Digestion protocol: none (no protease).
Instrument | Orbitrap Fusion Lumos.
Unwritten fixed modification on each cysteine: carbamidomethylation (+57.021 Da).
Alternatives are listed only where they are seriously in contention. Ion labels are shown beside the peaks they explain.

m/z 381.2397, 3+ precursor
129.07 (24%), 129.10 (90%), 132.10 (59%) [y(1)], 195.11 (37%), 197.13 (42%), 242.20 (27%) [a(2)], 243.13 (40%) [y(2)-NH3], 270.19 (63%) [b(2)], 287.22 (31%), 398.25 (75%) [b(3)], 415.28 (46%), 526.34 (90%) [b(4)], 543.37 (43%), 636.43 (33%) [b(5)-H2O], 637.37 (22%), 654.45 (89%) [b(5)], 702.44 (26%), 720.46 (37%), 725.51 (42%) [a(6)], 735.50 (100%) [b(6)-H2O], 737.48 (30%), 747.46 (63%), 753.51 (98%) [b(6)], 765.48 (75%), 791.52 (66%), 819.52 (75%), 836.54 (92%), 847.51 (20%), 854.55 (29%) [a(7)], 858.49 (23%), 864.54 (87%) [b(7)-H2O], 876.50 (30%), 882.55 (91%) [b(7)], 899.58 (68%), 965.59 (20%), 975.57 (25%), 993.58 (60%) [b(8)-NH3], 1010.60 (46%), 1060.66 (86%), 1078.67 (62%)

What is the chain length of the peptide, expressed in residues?
9 residues long.

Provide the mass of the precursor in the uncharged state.
The value is 1140.697 Da, the product of (m/z − 1.00728) and 3.

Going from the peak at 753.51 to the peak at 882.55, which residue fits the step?
The distance between the peaks is 129.04, which fits the residue mass of glutamate (E), 129.04.

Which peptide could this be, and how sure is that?
RLQKKVEQL
Match confidence: 99%
Alternatives: none

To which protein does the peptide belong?
CCAAT/enhancer-binding protein beta (CEBPB, P17676, Homo sapiens), residues 312 to 320.

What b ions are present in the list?
b2, b3, b4, b5, b6 and b7.

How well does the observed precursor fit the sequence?
The m/z calculates to 381.2399, so the error is -0.5 ppm.